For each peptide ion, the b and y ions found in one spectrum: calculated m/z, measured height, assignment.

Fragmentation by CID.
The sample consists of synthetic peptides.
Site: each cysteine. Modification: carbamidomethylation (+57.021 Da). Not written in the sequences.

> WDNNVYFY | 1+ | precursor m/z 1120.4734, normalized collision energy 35
416.16 = 4 <b(3)+>
492.21 = 2 <y(3)+>
530.20 = 10 <b(4)+>
629.27 = 84 <b(5)+>
705.32 = 1 <y(5)+>
792.33 = 60 <b(6)+>
819.37 = 2 <y(6)+>
939.40 = 100 <b(7)+>

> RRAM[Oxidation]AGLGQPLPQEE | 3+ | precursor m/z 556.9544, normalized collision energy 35
277.10 = 2 <y(2)+>
479.26 = 18 <b(9)++>
502.21 = 26 <y(4)+>
584.32 = 100 <b(11)++>
696.88 = 24 <b(13)++>
712.35 = 6 <y(6)+>
761.40 = 22 <b(14)++>

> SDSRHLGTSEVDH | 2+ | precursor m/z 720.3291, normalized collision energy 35
271.10 = 3 <y(2)+>
370.17 = 3 <y(3)+>
446.20 = 2 <b(4)+>
535.75 = 4 <b(10)++>
583.26 = 2 <b(5)+>
585.28 = 4 <b(11)++>
586.25 = 2 <y(5)+>
619.30 = 100 <y(11)++>
642.79 = 31 <b(12)++>
687.29 = 5 <y(6)+>
696.34 = 8 <b(6)+>
744.32 = 5 <y(7)+>
753.36 = 1 <b(7)+>
857.40 = 4 <y(8)+>
994.46 = 2 <y(9)+>
1070.49 = 4 <b(10)+>
1169.55 = 8 <b(11)+>
1284.58 = 26 <b(12)+>

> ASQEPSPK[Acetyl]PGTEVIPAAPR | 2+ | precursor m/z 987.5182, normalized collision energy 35
343.21 = 3 <y(3)+>
414.25 = 1 <y(4)+>
416.18 = 4 <b(4)+>
511.30 = 100 <y(5)+>
600.26 = 5 <b(6)+>
624.38 = 13 <y(6)+>
687.89 = 16 <y(13)++>
723.45 = 5 <y(7)+>
731.41 = 1 <y(14)++>
779.93 = 82 <y(15)++>
844.45 = 8 <y(16)++>
852.49 = 6 <y(8)+>
867.42 = 45 <b(8)+>
908.48 = 5 <y(17)++>
952.00 = 2 <y(18)++>
953.54 = 2 <y(9)+>
1010.56 = 1 <y(10)+>
1021.49 = 1 <b(10)+>
1107.62 = 96 <y(11)+>
1122.54 = 3 <b(11)+>
1251.59 = 4 <b(12)+>
1277.72 = 1 <y(12)+>
1350.65 = 8 <b(13)+>
1374.77 = 28 <y(13)+>
1461.81 = 4 <y(14)+>
1463.74 = 83 <b(14)+>
1558.86 = 25 <y(15)+>
1560.79 = 1 <b(15)+>
1631.83 = 5 <b(16)+>
1687.90 = 1 <y(16)+>
1702.86 = 17 <b(17)+>

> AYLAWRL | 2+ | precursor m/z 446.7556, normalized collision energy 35
132.10 = 1 <y(1)+>
235.11 = 56 <b(2)+>
288.20 = 8 <y(2)+>
329.71 = 14 <y(5)++>
348.19 = 42 <b(3)+>
381.21 = 26 <b(6)++>
411.24 = 5 <y(6)++>
419.23 = 32 <b(4)+>
474.28 = 55 <y(3)+>
545.32 = 88 <y(4)+>
605.31 = 7 <b(5)+>
658.40 = 100 <y(5)+>
761.41 = 12 <b(6)+>

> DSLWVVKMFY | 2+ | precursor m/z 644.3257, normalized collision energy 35
182.08 = 7 <y(1)+>
316.15 = 12 <b(3)+>
329.15 = 31 <y(2)+>
414.73 = 8 <b(7)++>
460.19 = 11 <y(3)+>
480.25 = 9 <b(8)++>
486.75 = 17 <y(7)++>
502.23 = 45 <b(4)+>
543.30 = 18 <y(8)++>
553.79 = 56 <b(9)++>
586.81 = 7 <y(9)++>
588.29 = 94 <y(4)+>
601.30 = 57 <b(5)+>
687.35 = 70 <y(5)+>
700.37 = 50 <b(6)+>
786.42 = 72 <y(6)+>
828.46 = 12 <b(7)+>
959.50 = 58 <b(8)+>
972.50 = 46 <y(7)+>
1106.57 = 100 <b(9)+>

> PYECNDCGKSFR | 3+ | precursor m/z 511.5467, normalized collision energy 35
175.12 = 8 <y(1)+>
261.12 = 16 <b(2)+>
297.67 = 6 <y(5)++>
322.19 = 6 <y(2)+>
377.69 = 76 <y(6)++>
390.17 = 12 <b(3)+>
409.22 = 25 <y(3)+>
435.20 = 24 <y(7)++>
492.22 = 23 <y(8)++>
537.31 = 8 <y(4)+>
550.20 = 4 <b(4)+>
562.71 = 4 <b(9)++>
572.24 = 37 <y(9)++>
594.34 = 17 <y(5)+>
606.23 = 4 <b(10)++>
636.76 = 100 <y(10)++>
664.24 = 17 <b(5)+>
679.76 = 10 <b(11)++>
718.29 = 64 <y(11)++>
754.37 = 17 <y(6)+>
779.27 = 35 <b(6)+>
869.39 = 4 <y(7)+>
983.44 = 1 <y(8)+>

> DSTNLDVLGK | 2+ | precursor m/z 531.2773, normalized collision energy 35
203.07 = 17 <b(2)+>
204.13 = 71 <y(2)+>
317.22 = 79 <y(3)+>
416.29 = 38 <y(4)+>
418.16 = 17 <b(4)+>
430.25 = 79 <y(8)++>
473.76 = 12 <y(9)++>
644.40 = 79 <y(6)+>
646.27 = 12 <b(6)+>
745.34 = 29 <b(7)+>
758.44 = 92 <y(7)+>
858.42 = 62 <b(8)+>
859.49 = 100 <y(8)+>
915.44 = 8 <b(9)+>

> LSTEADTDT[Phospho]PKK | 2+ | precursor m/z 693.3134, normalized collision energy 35
201.12 = 4 <b(2)+>
275.21 = 4 <y(2)+>
302.17 = 5 <b(3)+>
372.26 = 46 <y(3)+>
385.18 = 5 <y(6)++>
431.21 = 10 <b(4)+>
442.69 = 6 <y(7)++>
478.21 = 5 <y(8)++>
502.25 = 12 <b(5)+>
542.73 = 8 <y(9)++>
553.27 = 30 <y(4)+>
593.26 = 100 <y(10)++>
617.28 = 31 <b(6)+>
620.26 = 6 <b(11)++>
636.77 = 59 <y(11)++>
668.30 = 21 <y(5)+>
718.33 = 4 <b(7)+>
769.35 = 37 <y(6)+>
833.35 = 26 <b(8)+>
884.38 = 64 <y(7)+>
955.41 = 70 <y(8)+>
1014.37 = 6 <b(9)+>
1084.46 = 16 <y(9)+>
1111.42 = 2 <b(10)+>
1185.50 = 13 <y(10)+>
1239.51 = 6 <b(11)+>
1272.54 = 4 <y(11)+>

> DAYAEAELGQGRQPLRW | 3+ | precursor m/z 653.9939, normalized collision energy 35
350.13 = 11 <b(3)+>
421.17 = 6 <b(4)+>
428.25 = 2 <y(6)++>
456.76 = 13 <y(7)++>
520.79 = 11 <y(8)++>
549.30 = 32 <y(9)++>
550.21 = 8 <b(5)+>
571.34 = 7 <y(4)+>
605.84 = 15 <y(10)++>
621.25 = 6 <b(6)+>
631.29 = 13 <b(12)++>
670.37 = 20 <y(11)++>
695.32 = 4 <b(13)++>
699.39 = 10 <y(5)+>
705.88 = 46 <y(12)++>
750.29 = 5 <b(7)+>
770.40 = 62 <y(13)++>
800.39 = 2 <b(15)++>
805.92 = 100 <y(14)++>
863.38 = 11 <b(8)+>
878.44 = 12 <b(16)++>
887.46 = 65 <y(15)++>
920.40 = 3 <b(9)+>
1048.46 = 3 <b(10)+>

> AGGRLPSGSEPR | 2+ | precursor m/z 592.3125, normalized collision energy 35
175.12 = 4 <y(1)+>
272.17 = 58 <y(2)+>
342.19 = 7 <b(4)+>
455.27 = 4 <b(5)+>
528.28 = 2 <y(10)++>
545.27 = 2 <y(5)+>
632.30 = 2 <y(6)+>
729.35 = 24 <y(7)+>
783.41 = 4 <b(9)+>
842.44 = 12 <y(8)+>
912.45 = 100 <b(10)+>
1009.51 = 2 <b(11)+>